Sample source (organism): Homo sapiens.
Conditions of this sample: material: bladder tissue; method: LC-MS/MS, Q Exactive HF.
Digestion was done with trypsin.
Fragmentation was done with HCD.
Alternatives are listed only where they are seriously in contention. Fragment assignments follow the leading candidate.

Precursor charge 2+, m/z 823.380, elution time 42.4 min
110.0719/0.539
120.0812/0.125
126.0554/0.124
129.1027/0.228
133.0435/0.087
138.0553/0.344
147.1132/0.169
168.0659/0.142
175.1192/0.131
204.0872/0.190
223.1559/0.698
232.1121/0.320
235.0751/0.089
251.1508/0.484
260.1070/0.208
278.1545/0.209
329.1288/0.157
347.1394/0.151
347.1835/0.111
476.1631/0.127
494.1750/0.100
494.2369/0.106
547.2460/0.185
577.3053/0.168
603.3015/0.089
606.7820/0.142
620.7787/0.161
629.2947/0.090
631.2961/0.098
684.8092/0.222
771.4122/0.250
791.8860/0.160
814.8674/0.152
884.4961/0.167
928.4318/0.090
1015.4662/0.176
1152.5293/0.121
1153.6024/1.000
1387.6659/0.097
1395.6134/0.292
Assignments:
110.0719: imm(H)
120.0812: imm(F)
129.1027: y_1-H2O+
147.1132: y_1+
223.1559: a_2+
232.1121: int(QM-CO)
251.1508: b_2+
260.1070: int(QM)
278.1545: y_2+
347.1835: b_3-H2O+
494.2369: b_4+
547.2460: b_9++
603.3015: a_5+
620.7787: b_10++
631.2961: b_5+
684.8092: b_11++
814.8674: prec-NH3++
928.4318: y_7+
1015.4662: y_8+
1152.5293: y_9+
1395.6134: y_11+
Top hit: HINEHSFNNFQMK [near certain]
Modifications: none
Monoisotopic mass: 1644.7467 Da
Intensity explained: 56%
Backbone bonds with an ion: 8 of 12
Neutral mass: 1644.745 Da